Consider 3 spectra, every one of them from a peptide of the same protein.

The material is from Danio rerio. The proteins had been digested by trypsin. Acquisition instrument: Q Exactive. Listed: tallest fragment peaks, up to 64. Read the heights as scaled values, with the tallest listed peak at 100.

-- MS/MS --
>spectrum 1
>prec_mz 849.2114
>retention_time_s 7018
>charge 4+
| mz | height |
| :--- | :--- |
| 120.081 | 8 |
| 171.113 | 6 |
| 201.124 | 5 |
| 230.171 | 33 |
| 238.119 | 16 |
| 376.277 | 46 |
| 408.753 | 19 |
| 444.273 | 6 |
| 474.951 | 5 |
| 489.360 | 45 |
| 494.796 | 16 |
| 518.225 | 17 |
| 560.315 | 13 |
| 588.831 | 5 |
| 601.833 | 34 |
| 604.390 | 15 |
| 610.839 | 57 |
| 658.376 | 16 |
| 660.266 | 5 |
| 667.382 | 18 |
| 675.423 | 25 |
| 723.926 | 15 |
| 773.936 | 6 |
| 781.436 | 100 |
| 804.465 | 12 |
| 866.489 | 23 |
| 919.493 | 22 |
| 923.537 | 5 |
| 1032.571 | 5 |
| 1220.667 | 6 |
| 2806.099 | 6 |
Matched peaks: {"b10 2+": 781.44, "b7 2+": 610.84, "y1": 376.28, "y2": 489.36, "b7-H2O 2+": 601.83, "whole tag": 230.17, "y4": 675.42, "b12 2+": 866.49, "y6": 919.49, "b3 2+": 408.75, "b8 2+": 667.38, "internal-PTGFD": 518.23, "b5 2+": 494.80, "b8-H2O 2+": 658.38, "y3": 604.39, "b9 2+": 723.93, "b6 2+": 560.32, "y5": 804.47, "immonium F": 120.08, "b4 2+": 444.27, "internal-IG": 171.11, "b7": 1220.67, "y7": 1032.57}
Best candidate: [TMT6plex]-K[TMT6plex]NDATMTILDIGLPTGFDIDEADLK[TMT6plex] [0.99]

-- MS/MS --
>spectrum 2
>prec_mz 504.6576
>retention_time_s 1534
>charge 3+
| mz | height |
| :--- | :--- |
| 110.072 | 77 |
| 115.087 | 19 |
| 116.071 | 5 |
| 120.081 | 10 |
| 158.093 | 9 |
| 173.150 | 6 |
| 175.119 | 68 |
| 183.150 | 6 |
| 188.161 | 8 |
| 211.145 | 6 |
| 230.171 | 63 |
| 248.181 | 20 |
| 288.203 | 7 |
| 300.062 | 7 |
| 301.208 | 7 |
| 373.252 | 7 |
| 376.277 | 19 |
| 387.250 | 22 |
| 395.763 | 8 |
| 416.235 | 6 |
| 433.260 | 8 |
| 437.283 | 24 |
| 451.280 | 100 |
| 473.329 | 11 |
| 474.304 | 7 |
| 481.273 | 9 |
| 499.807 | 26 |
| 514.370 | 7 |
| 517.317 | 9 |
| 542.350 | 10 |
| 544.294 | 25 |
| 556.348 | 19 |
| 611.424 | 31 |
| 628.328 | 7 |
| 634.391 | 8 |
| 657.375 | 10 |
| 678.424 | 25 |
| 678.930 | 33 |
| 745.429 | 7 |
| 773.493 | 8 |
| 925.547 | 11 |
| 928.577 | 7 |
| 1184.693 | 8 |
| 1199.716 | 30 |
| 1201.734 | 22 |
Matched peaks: {"b4 2+": 451.28, "y1": 175.12, "whole tag": 230.17, "y5": 611.42, "b5 2+": 499.81, "b3 2+": 387.25, "b6 2+": 556.35, "y8": 925.55, "y1-NH3": 158.09, "b3": 773.49, "y2": 288.20, "y4": 514.37}
Best candidate: [TMT6plex]-K[TMT6plex]GEQPLLLR [0.99]

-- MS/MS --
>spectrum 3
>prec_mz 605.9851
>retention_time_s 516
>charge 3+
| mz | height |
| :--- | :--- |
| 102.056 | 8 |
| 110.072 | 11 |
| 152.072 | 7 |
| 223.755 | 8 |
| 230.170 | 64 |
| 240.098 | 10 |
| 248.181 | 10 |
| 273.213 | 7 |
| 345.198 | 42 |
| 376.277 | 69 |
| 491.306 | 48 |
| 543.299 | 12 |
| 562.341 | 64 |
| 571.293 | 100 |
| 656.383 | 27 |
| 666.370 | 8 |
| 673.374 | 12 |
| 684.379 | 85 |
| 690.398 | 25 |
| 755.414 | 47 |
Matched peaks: {"b3": 571.29, "b4": 684.38, "y1": 376.28, "y3": 562.34, "whole tag": 230.17, "y2": 491.31, "b5": 755.41, "b1": 345.20, "a4": 656.38, "y4": 690.40, "a3": 543.30, "y4-NH3": 673.37, "b4-H2O": 666.37, "immonium E": 102.06}
Best candidate: [TMT6plex]-DPELANEQQADK[TMT6plex] [0.99]

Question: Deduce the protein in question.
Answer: Complement C3a, tandem duplicate 3 (c3a.3, F1QX13).